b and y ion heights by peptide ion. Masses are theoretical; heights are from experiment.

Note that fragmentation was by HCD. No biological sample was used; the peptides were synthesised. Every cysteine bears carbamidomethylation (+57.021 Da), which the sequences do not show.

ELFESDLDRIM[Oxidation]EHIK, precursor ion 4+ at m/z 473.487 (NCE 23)
<pre>
147.113 (5) = y1+
243.134 (15) = b2+
260.197 (2) = y2+
390.882 (9) = y9+++
429.224 (8) = y10+++
458.234 (53) = y11+++
471.763 (7) = y7++
501.249 (12) = y12+++
529.277 (40) = y8++
550.271 (81) = y13+++
585.819 (42) = y9++
587.966 (1) = y14+++
643.332 (22) = y10++
673.334 (1) = y5+
686.848 (100) = y11++
751.369 (20) = y12++
</pre>

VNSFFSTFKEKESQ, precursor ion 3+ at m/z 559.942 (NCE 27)
<pre>
147.076 (18) = y1+
214.119 (26) = b2+
234.108 (10) = y2+
301.151 (6) = b3+
363.151 (1) = y3+
374.695 (1) = y6++
448.230 (1) = y7++
491.246 (3) = y4+
498.753 (3) = y8++
542.269 (17) = y9++
594.290 (3) = b10++
615.804 (55) = y10++
620.289 (6) = y5+
682.320 (1) = b6+
689.338 (25) = y11++
732.854 (100) = y12++
748.384 (6) = y6+
789.875 (69) = y13++
895.452 (5) = y7+
996.500 (4) = y8+
1083.532 (8) = y9+
1230.600 (6) = y10+
</pre>

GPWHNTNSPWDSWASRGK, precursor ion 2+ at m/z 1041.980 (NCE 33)
<pre>
147.113 (10) = y1+
155.081 (11) = b2+
341.161 (5) = b3+
360.235 (4) = y3+
447.267 (15) = y4+
478.220 (24) = b4+
518.305 (16) = y5+
592.263 (20) = b5+
693.310 (11) = b6+
704.384 (14) = y6+
791.416 (100) = y7+
807.353 (11) = b7+
871.903 (58) = y15++
894.385 (13) = b8+
906.443 (11) = y8+
964.943 (7) = y16++
1013.469 (12) = y17++
1177.517 (6) = b10+
1189.575 (66) = y10+
1276.607 (26) = y11+
1292.544 (11) = b11+
1390.650 (27) = y12+
1491.698 (50) = y13+
1605.740 (55) = y14+
1742.799 (12) = y15+
</pre>

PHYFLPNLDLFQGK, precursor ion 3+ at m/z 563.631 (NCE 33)
<pre>
147.113 (17) = y1+
204.134 (17) = y2+
235.119 (40) = b2+
332.193 (16) = y3+
398.182 (13) = b3+
479.261 (46) = y4+
516.280 (15) = y9++
545.251 (32) = b4+
592.345 (36) = y5+
658.335 (100) = b5+
707.372 (69) = y6+
820.456 (23) = y7+
869.430 (30) = b7+
934.499 (16) = y8+
1031.552 (11) = y9+
</pre>

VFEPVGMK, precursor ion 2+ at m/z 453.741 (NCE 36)
<pre>
147.113 (23) = y1+
247.144 (25) = b2+
266.152 (4) = y5++
278.153 (13) = y2+
335.175 (71) = y3+
376.187 (1) = b3+
404.207 (1) = y7++
434.243 (19) = y4+
473.239 (1) = b4+
531.296 (100) = y5+
660.339 (17) = y6+
807.407 (18) = y7+
</pre>

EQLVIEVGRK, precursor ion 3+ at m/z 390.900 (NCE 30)
<pre>
147.113 (24) = y1+
230.156 (12) = y4++
258.108 (7) = b2+
294.677 (7) = y5++
351.219 (37) = y6++
360.235 (30) = y3+
371.193 (8) = b3+
400.753 (19) = y7++
457.295 (10) = y8++
459.304 (61) = y4+
470.261 (4) = b4+
588.346 (100) = y5+
701.430 (57) = y6+
800.499 (7) = y7+
</pre>

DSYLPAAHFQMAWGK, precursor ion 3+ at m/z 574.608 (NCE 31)
<pre>
147.113 (4) = y1+
203.066 (6) = b2+
204.134 (11) = y2+
366.130 (11) = b3+
390.214 (7) = y3+
461.251 (3) = y4+
479.214 (1) = b4+
502.742 (7) = y8++
538.261 (8) = y9++
573.779 (6) = y10++
592.291 (2) = y5+
622.306 (100) = y11++
678.848 (18) = y12++
720.350 (4) = y6+
760.379 (5) = y13++
855.400 (4) = b8+
867.418 (10) = y7+
1004.477 (7) = y8+
1075.514 (4) = y9+
1146.551 (3) = y10+
1243.604 (4) = y11+
</pre>

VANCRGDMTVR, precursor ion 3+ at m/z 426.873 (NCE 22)
<pre>
171.113 (12) = b2+
175.119 (1) = y1+
253.641 (1) = y4++
274.187 (1) = y2+
285.156 (1) = b3+
301.147 (1) = b5++
375.235 (2) = y3+
387.172 (1) = b7++
417.716 (1) = y7++
452.692 (1) = b8++
497.731 (6) = y8++
503.216 (1) = b9++
506.276 (4) = y4+
554.753 (100) = y9++
590.271 (97) = y10++
621.302 (1) = y5+
678.324 (1) = y6+
773.336 (1) = b7+
1005.424 (1) = b9+
</pre>

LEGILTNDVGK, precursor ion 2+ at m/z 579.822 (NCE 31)
<pre>
147.113 (25) = y1+
204.134 (11) = y2+
243.134 (100) = b2+
300.155 (60) = b3+
303.203 (6) = y3+
413.239 (6) = b4+
418.230 (4) = y4+
532.273 (7) = y5+
633.320 (31) = y6+
746.404 (49) = y7+
859.488 (6) = y8+
916.510 (56) = y9+
1045.552 (11) = y10+
</pre>

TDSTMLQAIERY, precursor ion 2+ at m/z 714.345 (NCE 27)
<pre>
182.081 (3) = y1+
217.082 (41) = b2+
304.114 (14) = b3+
338.182 (20) = y2+
390.206 (1) = y6++
405.162 (11) = b4+
446.748 (1) = y7++
467.225 (33) = y3+
512.268 (2) = y8++
536.202 (14) = b5+
562.792 (1) = y9++
580.309 (34) = y4+
606.308 (3) = y10++
623.808 (5) = b11++
649.286 (11) = b6+
651.346 (74) = y5+
777.345 (5) = b7+
779.405 (100) = y6+
848.382 (7) = b8+
892.489 (95) = y7+
961.466 (3) = b9+
1023.529 (44) = y8+
1090.509 (1) = b10+
1124.577 (21) = y9+
1211.609 (27) = y10+
1246.610 (1) = b11+
1326.636 (3) = y11+
</pre>